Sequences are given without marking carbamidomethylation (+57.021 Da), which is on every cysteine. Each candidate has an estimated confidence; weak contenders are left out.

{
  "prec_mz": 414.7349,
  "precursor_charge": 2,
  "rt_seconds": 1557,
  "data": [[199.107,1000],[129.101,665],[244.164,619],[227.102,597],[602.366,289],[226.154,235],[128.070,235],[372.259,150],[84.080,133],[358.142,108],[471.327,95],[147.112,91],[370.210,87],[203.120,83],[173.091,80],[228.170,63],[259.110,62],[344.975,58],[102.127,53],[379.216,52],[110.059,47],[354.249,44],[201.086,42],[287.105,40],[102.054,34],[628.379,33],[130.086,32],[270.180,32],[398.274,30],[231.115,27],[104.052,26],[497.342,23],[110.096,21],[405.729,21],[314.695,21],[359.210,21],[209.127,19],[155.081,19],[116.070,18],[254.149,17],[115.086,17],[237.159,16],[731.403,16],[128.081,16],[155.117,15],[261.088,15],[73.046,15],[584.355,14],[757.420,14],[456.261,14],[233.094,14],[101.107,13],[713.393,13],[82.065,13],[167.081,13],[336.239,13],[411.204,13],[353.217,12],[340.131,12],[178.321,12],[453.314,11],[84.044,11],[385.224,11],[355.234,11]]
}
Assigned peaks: nothing assigned
Match: no reliable match
Observed mass: 827.455 Da

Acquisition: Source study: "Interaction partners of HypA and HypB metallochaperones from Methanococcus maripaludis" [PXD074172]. Source species: Methanococcus maripaludis. Sample details: material: Strep-Tactin affinity-purified protein complexes. Proteins were proteolysed with trypsin. Instrument = Orbitrap Fusion Lumos.